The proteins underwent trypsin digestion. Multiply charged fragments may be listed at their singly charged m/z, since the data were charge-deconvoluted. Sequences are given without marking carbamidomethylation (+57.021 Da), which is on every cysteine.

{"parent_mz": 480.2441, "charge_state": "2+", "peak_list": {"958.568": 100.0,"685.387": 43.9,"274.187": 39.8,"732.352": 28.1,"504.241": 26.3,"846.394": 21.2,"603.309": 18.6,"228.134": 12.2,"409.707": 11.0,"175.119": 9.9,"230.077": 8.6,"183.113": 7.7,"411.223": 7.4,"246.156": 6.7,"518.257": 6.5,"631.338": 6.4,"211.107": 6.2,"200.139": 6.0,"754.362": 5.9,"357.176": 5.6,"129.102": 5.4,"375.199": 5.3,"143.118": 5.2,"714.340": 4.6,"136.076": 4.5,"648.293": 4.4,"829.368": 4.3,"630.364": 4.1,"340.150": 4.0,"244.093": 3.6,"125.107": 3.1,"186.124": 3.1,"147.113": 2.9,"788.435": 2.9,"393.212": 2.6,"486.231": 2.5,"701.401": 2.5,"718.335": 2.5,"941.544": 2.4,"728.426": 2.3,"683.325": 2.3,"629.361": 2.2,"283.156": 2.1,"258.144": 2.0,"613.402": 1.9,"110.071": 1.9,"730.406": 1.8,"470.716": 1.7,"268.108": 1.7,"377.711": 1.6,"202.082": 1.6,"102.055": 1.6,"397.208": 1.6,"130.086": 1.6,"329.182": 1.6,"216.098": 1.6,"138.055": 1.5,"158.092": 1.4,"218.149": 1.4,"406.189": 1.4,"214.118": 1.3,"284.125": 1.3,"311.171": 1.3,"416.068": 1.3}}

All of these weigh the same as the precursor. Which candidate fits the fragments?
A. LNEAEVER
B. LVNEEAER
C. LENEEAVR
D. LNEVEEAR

Answer D: LNEVEEAR.

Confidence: 0.99
Assigned peaks:
175.119 → y1
246.156 → y2
375.199 → y3
504.241 → y4
603.309 → y5
732.352 → y6
846.394 → y7
228.134 → b2
357.176 → b3
158.092 → y1-NH3
486.231 → y4-H2O
829.368 → y7-NH3
211.107 → b2-NH3
340.150 → b3-NH3
200.139 → a2
329.182 → a3
102.055 → immonium E